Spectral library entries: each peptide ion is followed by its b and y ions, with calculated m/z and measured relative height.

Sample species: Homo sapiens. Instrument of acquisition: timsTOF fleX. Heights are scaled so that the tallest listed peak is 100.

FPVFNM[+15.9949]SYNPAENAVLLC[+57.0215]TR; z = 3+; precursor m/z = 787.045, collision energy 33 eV
436.197 77 y3
549.281 62 y4
622.327 71 y11++
662.365 93 y5
761.434 79 y6
832.471 30 y7
839.376 52 b7
946.514 71 y8
1002.439 37 b8
1075.556 100 y9
1116.482 41 b9
1413.614 82 b12

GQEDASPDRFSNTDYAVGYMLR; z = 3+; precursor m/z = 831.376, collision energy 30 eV
419.243 38 y3
501.194 27 b5
582.307 24 y4
588.226 64 b6
595.757 100 b11++
639.328 35 y5
652.779 69 b12++
685.279 86 b7
703.303 54 b13++
738.397 63 y6
760.816 82 b14++
809.434 26 y7
952.952 48 y16++
955.911 67 b18++
972.497 37 y8
996.468 55 y17++
1031.986 57 y18++
1037.443 89 b19++
1087.524 52 y9
1188.572 41 y10

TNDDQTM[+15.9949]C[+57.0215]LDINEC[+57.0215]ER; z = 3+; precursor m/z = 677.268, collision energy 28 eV
331.125 83 b3
410.685 100 y6++
446.152 42 b4
464.192 42 y3
574.210 32 b5
593.235 43 y4
604.755 96 y9++
675.258 34 b6
678.273 33 y10++
707.278 90 y5
820.362 44 y6
822.293 64 b7
935.389 56 y7
982.324 43 b8
1048.473 29 y8
1095.408 24 b9
1208.503 59 y9
1210.435 42 b10

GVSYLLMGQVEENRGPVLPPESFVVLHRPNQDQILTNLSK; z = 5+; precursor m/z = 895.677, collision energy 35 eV
516.290 31 y9++
520.277 88 b5
633.361 100 b6
764.401 59 b7
788.893 96 b14++
938.524 68 y16++
972.006 71 b18++
1031.573 38 y9
1048.550 60 b10
1177.592 13 b11
1663.887 13 y14

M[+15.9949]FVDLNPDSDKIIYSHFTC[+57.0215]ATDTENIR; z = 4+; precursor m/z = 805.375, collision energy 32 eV
295.111 29 b2
394.180 56 b3
509.206 60 b4
622.291 79 b5
632.336 51 y5
696.329 94 b12++
736.333 58 b6
747.363 68 y6
848.411 71 y7
857.878 81 y14++
914.420 100 y15++
919.448 40 y8
970.962 54 y16++
1079.479 86 y9
1180.526 74 y10
1327.595 12 y11

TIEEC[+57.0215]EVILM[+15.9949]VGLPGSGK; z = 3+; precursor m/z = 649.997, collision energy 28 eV
291.166 66 y3
431.229 85 y9++
445.241 74 y5
487.771 48 y10++
544.313 100 y11++
558.325 51 y6
615.346 51 y7
633.255 55 b5
714.414 66 y8
762.297 45 b6
802.905 44 y15++
861.366 62 b7
861.450 38 y9
974.450 54 b8
974.534 73 y10
1087.534 12 b9
1087.618 39 y11
1234.569 39 b10

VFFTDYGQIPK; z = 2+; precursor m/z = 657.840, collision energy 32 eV
244.166 33 y2
247.144 22 b2
357.250 43 y3
394.213 71 b3
485.308 32 y4
542.330 32 y5
610.287 36 b5
705.393 49 y6
773.350 10 b6
820.420 72 y7
921.468 37 y8
958.430 8 b8
1068.536 100 y9
1215.604 43 y10

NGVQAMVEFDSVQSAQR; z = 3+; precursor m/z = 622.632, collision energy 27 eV
295.156 89 y5++
461.247 94 y4
470.236 100 b5
589.305 63 y5
601.276 72 b6
633.310 62 y11++
688.374 80 y6
700.345 94 b7
775.406 55 y7
829.387 80 b8
890.433 74 y8
1037.501 32 y9
1091.483 14 b10
1166.544 66 y10

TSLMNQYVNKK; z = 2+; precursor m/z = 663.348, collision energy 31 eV
389.251 30 y3
433.212 60 b4
488.319 71 y4
547.254 87 b5
651.382 55 y5
779.441 71 y6
838.376 16 b7
893.484 26 y7
937.445 52 b8
1024.524 100 y8
1137.609 36 y9
1179.583 38 b10
1224.641 13 y10

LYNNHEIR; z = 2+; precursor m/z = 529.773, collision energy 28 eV
277.155 73 b2
391.198 38 b3
417.246 54 y3
554.305 30 y4
642.299 35 b5
668.347 100 y5
771.342 23 b6
782.390 81 y6
945.454 48 y7